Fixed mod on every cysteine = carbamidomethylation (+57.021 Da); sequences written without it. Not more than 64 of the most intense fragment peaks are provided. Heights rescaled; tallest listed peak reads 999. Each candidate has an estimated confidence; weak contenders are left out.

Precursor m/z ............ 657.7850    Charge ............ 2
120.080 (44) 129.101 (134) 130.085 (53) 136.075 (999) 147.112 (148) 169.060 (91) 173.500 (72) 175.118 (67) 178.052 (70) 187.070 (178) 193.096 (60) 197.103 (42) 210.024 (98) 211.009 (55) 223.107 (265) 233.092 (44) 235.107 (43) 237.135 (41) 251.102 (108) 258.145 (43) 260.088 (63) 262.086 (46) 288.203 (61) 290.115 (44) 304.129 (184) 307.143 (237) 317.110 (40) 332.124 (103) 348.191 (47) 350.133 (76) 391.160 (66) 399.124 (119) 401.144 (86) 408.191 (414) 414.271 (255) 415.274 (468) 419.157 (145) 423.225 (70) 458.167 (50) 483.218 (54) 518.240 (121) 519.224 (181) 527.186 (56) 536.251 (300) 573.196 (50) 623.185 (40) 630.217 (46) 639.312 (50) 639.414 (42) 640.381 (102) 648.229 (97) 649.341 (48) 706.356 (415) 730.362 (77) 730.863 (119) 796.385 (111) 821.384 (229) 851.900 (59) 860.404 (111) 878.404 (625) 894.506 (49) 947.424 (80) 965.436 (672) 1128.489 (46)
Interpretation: EGYSGDGIQTCK (prob. 0.99)
Modifications: only the fixed ones
Monoisotopic mass: 1313.5558 Da
Intensity explained: 69%
Protein's organism: Mus musculus
Order not shown by the fragments: E1-G2
Peak identities: {"immonium Y": 136.075, "y9": 965.436, "y8": 878.404, "y6": 706.356, "y3": 408.191, "y4": 536.251, "int(YS-CO)": 223.107, "y2": 307.143, "y7": 821.384, "y4-NH3": 519.224, "b2": 187.070, "y1": 147.112, "b4-H2O": 419.157, "y1-H2O": 129.101, "y4-H2O": 518.240, "y8-H2O": 860.404, "int(YS)": 251.102, "b3-H2O": 332.124, "b7-H2O": 648.229, "b2-H2O": 169.060, "y9-H2O": 947.424, "b3": 350.133, "y3-NH3": 391.160, "int(SGD)": 260.088, "y9²⁺": 483.218, "y1-NH3": 130.085, "y5": 649.341, "int(TC)": 262.086, "y10": 1128.489, "int(YS-H2O)": 233.092, "y2-NH3": 290.115, "int(SGDG)": 317.110}

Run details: The sample under study is from Mus musculus. The protein sample was treated with trypsin for digestion. Recorded with HCD fragmentation (instrument: Orbitrap Fusion Lumos).